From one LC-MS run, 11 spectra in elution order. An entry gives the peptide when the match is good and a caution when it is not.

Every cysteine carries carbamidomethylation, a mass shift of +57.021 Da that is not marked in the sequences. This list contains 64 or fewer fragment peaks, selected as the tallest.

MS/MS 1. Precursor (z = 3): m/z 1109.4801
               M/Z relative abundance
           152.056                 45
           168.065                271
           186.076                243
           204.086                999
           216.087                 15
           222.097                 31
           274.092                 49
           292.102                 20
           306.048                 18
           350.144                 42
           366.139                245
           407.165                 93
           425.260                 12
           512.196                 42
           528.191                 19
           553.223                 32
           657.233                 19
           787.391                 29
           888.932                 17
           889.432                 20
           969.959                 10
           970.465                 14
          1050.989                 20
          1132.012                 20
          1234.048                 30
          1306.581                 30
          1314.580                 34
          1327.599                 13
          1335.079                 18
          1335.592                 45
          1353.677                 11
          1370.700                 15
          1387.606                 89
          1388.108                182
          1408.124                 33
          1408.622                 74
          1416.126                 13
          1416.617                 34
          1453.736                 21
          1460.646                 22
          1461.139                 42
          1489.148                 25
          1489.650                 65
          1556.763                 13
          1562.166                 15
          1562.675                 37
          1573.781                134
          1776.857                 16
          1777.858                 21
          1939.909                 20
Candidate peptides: no reliable match

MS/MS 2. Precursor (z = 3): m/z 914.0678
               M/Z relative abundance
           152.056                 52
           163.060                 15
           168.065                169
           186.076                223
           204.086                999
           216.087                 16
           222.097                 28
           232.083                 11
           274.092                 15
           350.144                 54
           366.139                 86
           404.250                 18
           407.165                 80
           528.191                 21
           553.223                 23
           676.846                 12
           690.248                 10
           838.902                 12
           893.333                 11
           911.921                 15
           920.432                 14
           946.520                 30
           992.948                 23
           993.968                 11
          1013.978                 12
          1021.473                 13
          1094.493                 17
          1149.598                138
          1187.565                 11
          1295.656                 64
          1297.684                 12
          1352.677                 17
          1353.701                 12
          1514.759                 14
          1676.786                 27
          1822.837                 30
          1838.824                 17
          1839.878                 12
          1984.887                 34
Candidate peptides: no confident match

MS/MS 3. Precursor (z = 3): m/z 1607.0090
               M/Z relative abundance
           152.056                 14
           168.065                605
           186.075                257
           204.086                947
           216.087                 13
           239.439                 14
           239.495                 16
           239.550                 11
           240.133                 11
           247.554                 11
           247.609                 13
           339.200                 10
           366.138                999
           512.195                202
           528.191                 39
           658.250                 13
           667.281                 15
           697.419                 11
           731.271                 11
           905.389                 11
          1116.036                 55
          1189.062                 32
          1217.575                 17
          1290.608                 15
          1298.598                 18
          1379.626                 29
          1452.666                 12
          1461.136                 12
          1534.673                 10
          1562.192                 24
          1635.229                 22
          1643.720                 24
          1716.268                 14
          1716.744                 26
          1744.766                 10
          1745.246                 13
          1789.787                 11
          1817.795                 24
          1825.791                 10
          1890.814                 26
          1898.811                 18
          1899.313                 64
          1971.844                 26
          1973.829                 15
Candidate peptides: not identified

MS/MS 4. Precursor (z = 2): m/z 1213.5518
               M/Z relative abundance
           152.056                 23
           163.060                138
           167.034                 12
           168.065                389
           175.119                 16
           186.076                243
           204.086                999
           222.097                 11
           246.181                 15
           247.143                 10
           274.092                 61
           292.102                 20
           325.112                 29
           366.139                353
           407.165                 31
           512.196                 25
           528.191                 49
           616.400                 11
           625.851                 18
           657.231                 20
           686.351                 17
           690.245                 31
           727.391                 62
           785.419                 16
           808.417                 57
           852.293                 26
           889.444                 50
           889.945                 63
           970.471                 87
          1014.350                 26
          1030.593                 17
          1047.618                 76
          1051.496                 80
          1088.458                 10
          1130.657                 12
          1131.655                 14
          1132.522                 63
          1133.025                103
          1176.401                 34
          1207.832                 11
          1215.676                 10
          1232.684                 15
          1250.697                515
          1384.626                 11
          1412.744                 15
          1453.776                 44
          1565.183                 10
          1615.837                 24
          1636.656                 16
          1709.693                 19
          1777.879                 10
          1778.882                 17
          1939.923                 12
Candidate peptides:
  VFANGTLVVK, glycosylated (about 1378 Da of glycan, composition uncertain) - 90%
Fragment matches: HexNAc-2H2O (168.07) | HexNAc-H2O (186.08) | HexNAc (204.09) | y2 (246.18) | b2 (247.14) | HexHexNAc (366.14) | Hex2HexNAc (528.19) | y6 (616.40) | Y1^2 (625.85) | b7-NH3 (686.35) | Y2^2 (727.39) | b8-NH3 (785.42) | Y3^2 (808.42) | Y4^2 (889.44) | Y4^2+i (889.95) | Y5^2 (970.47) | Y0 (1047.62) | Y1 (1250.70) | Y2 (1453.78) | Y3 (1615.84) | Y4 (1777.88) | Y4+i (1778.88) | Y5 (1939.92)

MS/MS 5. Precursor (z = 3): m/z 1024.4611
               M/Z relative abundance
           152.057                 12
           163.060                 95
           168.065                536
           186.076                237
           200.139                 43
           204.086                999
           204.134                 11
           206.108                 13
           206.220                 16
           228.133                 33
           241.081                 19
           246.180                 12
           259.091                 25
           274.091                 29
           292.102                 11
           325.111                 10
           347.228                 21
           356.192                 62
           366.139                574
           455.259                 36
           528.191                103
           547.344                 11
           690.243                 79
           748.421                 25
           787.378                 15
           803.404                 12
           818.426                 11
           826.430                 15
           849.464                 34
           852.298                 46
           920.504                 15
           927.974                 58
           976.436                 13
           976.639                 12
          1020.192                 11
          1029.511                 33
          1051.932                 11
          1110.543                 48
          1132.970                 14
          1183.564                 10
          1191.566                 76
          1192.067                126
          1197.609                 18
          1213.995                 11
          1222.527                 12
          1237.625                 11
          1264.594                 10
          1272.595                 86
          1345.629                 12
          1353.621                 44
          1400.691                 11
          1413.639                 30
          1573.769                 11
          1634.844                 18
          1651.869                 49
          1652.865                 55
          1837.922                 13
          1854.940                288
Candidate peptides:
  NLQVYNATSNSLTVK plus an N-glycan near 1420 Da; its composition is open - 90%
Fragment matches: HexNAc-2H2O (168.07) | HexNAc-H2O (186.08) | a2 (200.14) | HexNAc (204.09) | b2 (228.13) | y2 (246.18) | y3 (347.23) | b3 (356.19) | HexHexNAc (366.14) | b4 (455.26) | Hex2HexNAc (528.19) | y5 (547.34) | y7 (748.42) | b7 (803.40) | Y0^2 (826.43) | y8 (849.46) | y9 (920.50) | Y1^2 (927.97) | Y2^2 (1029.51) | Y3^2 (1110.54) | Y4^2 (1191.57) | Y4^2+i (1192.07) | y11 (1197.61) | Y5^2 (1272.60) | Y0 (1651.87) | Y0+i (1652.87) | Y1 (1854.94)

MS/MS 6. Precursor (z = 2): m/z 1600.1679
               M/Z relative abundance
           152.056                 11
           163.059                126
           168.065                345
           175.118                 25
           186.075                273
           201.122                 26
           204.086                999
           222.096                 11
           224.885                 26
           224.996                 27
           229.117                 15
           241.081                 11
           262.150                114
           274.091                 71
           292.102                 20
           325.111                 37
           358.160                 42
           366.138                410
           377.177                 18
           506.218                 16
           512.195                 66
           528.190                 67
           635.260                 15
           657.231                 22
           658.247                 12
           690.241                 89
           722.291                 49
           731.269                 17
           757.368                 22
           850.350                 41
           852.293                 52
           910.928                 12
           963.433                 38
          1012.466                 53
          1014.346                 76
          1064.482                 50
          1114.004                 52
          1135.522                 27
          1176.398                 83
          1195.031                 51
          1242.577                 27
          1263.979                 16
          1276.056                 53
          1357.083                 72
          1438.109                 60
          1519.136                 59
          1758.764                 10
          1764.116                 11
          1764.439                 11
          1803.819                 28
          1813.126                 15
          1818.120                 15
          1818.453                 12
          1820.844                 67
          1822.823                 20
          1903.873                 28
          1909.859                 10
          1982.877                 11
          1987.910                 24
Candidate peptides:
  DLEITNATLQSEEDSR, glycosylated (about 1378 Da of glycan, composition uncertain) - 90%
Fragment matches: HexNAc-2H2O (168.07) | y1 (175.12) | HexNAc-H2O (186.08) | a2 (201.12) | HexNAc (204.09) | b2 (229.12) | y2 (262.15) | b3 (358.16) | HexHexNAc (366.14) | y3 (377.18) | y4 (506.22) | Hex2HexNAc (528.19) | y5 (635.26) | y6 (722.29) | b7 (757.37) | y7 (850.35) | Y0^2 (910.93) | y8 (963.43) | Y1^2 (1012.47) | y9 (1064.48) | Y2^2 (1114.00) | y10 (1135.52) | Y3^2 (1195.03) | Y4^2 (1276.06) | Y5^2 (1357.08) | Y0 (1820.84)

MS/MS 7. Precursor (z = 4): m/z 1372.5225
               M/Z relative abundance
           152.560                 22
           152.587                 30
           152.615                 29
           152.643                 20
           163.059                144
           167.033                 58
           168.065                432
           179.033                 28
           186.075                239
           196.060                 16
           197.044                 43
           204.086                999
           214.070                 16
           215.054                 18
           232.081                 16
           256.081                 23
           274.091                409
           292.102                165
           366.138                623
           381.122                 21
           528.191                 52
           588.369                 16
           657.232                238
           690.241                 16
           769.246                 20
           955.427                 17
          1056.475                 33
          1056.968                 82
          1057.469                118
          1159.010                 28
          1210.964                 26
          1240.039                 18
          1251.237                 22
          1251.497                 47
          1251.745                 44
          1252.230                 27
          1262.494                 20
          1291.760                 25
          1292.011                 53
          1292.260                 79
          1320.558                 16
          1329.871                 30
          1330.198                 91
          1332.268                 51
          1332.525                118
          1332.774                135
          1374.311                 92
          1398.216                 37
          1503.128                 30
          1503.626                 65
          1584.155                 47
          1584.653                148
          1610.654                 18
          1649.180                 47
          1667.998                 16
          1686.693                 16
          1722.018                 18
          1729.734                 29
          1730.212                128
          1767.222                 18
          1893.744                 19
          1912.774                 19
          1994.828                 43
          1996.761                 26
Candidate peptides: no reliable match

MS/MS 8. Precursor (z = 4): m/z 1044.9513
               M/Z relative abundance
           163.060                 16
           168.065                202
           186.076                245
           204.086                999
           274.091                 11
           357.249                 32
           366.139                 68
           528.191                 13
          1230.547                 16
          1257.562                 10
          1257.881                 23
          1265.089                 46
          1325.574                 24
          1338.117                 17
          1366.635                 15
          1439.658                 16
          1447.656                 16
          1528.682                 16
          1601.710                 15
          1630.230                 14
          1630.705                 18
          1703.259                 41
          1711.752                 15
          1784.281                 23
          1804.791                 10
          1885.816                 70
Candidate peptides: unknown

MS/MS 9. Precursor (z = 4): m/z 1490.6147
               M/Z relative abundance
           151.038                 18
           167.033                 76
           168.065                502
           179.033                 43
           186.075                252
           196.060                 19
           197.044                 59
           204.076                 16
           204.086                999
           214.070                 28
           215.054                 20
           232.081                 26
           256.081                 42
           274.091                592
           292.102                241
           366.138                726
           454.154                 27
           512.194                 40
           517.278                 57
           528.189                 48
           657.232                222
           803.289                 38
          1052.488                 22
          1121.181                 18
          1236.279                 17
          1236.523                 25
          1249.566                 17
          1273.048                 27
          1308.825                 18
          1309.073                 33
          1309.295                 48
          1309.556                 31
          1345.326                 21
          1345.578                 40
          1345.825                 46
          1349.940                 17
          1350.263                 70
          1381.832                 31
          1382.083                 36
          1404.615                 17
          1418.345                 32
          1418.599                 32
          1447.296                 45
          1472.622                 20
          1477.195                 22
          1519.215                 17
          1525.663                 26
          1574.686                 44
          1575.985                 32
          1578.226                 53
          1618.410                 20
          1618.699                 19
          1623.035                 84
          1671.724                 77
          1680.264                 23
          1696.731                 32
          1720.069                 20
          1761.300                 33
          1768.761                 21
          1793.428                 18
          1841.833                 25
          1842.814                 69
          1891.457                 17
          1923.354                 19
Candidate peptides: none found

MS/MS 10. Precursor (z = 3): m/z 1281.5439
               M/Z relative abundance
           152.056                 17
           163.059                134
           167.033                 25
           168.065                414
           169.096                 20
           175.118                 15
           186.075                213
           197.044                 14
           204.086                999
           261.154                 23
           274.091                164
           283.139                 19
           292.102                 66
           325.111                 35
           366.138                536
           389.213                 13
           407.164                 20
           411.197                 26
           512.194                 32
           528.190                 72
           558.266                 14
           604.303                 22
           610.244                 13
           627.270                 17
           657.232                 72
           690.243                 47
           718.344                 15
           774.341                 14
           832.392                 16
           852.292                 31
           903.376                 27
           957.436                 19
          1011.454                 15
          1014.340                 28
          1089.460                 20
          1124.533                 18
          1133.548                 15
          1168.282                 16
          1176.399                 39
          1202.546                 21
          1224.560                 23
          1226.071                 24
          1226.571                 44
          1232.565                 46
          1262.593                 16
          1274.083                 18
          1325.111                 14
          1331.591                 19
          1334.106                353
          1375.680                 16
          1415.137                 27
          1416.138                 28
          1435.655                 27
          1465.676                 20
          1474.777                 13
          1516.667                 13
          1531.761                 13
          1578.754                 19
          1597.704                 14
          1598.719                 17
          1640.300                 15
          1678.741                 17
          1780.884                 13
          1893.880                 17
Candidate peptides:
  TDPANQFEWLESTLNNSQQNK, glycosylated (about 1378 Da of glycan, composition uncertain) - 90%
Fragment matches: HexNAc-2H2O (168.07) | internal PA (169.10) | HexNAc-H2O (186.08) | HexNAc (204.09) | y2 (261.15) | internal PAN (283.14) | HexHexNAc (366.14) | y3 (389.21) | internal PANQ (411.20) | Hex2HexNAc (528.19) | y10-H2O^2 (558.27) | y5 (604.30) | b6-NH3 (610.24) | b6 (627.27) | y6 (718.34) | b7 (774.34) | y7 (832.39) | b8 (903.38) | Y2^3 (957.44) | Y3^3 (1011.45) | b9 (1089.46) | y19^2 (1124.53) | y10 (1133.55) | b10 (1202.55) | Y0^2 (1232.57) | y11 (1262.59) | b11 (1331.59) | Y1^2 (1334.11) | y12 (1375.68) | Y2^2 (1435.66) | Y3^2 (1516.67) | Y4^2 (1597.70) | Y5^2 (1678.74)

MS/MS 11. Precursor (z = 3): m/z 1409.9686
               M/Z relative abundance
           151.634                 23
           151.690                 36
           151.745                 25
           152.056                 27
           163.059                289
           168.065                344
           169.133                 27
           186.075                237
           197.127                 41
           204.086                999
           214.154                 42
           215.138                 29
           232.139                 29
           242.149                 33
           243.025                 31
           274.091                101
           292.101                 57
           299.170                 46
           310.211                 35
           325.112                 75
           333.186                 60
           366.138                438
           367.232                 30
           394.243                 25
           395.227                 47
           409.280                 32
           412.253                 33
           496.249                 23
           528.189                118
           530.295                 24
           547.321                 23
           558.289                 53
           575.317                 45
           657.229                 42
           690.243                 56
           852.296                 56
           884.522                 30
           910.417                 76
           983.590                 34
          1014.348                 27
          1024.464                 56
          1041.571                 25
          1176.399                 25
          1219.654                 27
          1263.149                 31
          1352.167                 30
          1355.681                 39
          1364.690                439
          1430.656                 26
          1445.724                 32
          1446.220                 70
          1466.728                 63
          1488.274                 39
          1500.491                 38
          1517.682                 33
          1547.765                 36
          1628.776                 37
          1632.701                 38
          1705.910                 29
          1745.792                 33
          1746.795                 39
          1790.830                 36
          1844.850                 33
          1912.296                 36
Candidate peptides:
  QIGLYPVLVIDSSGYVNPNYTGR, glycosylated (about 1703 Da of glycan, composition uncertain) - 90%
Fragment matches: HexNAc-2H2O (168.07) | internal PV-CO (169.13) | HexNAc-H2O (186.08) | internal PV (197.13) | HexNAc (204.09) | a2 (214.15) | y2 (232.14) | b2 (242.15) | b3 (299.17) | internal PVL (310.21) | y3 (333.19) | HexHexNAc (366.14) | b4-H2O (394.24) | b4-NH3 (395.23) | internal PVLV (409.28) | b4 (412.25) | y4 (496.25) | Hex2HexNAc (528.19) | a5 (547.32) | b5-NH3 (558.29) | b5 (575.32) | b8 (884.52) | b9 (983.59) | Y0^2 (1263.15) | Y1^2 (1364.69)

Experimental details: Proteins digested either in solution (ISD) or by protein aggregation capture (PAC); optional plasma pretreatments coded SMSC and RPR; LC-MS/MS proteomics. Protein cleavage by trypsin. Peptides were fragmented with HCD.